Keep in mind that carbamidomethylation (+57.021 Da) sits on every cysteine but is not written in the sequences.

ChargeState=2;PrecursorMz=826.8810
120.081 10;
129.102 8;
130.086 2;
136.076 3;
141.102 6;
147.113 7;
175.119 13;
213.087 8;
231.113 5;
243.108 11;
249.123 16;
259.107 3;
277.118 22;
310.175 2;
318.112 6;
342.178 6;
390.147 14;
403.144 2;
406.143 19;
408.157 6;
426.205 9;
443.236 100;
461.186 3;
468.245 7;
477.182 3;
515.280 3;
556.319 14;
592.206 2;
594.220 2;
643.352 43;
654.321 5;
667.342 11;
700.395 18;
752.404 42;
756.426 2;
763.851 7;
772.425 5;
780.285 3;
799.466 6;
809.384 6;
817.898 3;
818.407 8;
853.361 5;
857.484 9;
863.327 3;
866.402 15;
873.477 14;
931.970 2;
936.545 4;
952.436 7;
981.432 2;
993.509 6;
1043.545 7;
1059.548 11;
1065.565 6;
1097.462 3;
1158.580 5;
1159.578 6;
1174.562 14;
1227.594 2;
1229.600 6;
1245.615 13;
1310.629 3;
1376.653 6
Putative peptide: EFM(ox)ADGETISLPGNR (high, 99%)
Monoisotopic mass: 1651.7512 Da
Precursor mass error: -2.3 ppm
Share of listed intensity explained: 47%
From protein: Arf-GAP with dual PH domain-containing protein 2 (ADAP2, Q9NPF8)
Position in protein: 121-135
Species: Homo sapiens
Order not fixed by the main ion series: E1-F2, G6-E7, T8-I9, P12-N14
Peak identities:
- 120.081: immonium F
- 175.119: y1
- 249.123: a2
- 259.107: b2-H2O
- 277.118: b2
- 403.144: internal DGET
- 406.143: b3-H2O
- 426.205: y4-NH3
- 443.236: y4
- 477.182: b4-H2O
- 556.319: y5
- 592.206: b5-H2O
- 643.352: y6
- 857.484: y8
- 1043.545: y10
- 1158.580: y11
- 1159.578: y11 13C
- 1229.600: y12
- 1376.653: y13

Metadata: Sample origin: Homo sapiens. The proteins had been digested by trypsin. Fragmented by HCD.